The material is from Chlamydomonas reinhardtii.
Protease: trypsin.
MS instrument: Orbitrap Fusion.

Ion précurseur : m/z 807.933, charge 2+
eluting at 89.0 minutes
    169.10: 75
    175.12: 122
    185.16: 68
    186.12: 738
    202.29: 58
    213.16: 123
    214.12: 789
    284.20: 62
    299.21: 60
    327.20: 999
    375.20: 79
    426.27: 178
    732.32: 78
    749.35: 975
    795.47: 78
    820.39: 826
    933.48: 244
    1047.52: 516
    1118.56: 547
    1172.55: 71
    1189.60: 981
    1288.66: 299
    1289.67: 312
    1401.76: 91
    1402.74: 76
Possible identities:
1. NVLVAANLAPNYAER [very strong, 99%]
Formula: C71H115N21O22; Backbone bonds with an ion: 10 of 14; From protein: Uncharacterized protein (CHLRE_06g283800v5, A0A2K3DPU1); Residues: 666-680; Taxon: Chlamydomonas reinhardtii; Precursor neutral mass: 1613.851 Da; Order not shown by the fragments: N1-V2, P10-Y12, A13-E14
Annotated peaks: int. AP 169.10, y1+ 175.12, int. VL-CO 185.16, a2+ 186.12, int. VL 213.16, b2+ 214.12, int. LVA 284.20, a3+ 299.21, b3+ 327.20, y3+ 375.20, b4+ 426.27, y6-NH3+ 732.32, y6+ 749.35, b8+ 795.47, y7+ 820.39, y8+ 933.48, y9+ 1047.52, y10+ 1118.56, y11-NH3+ 1172.55, y11+ 1189.60, y12+ 1288.66, y12+ iso1 1289.67, y13+ 1401.76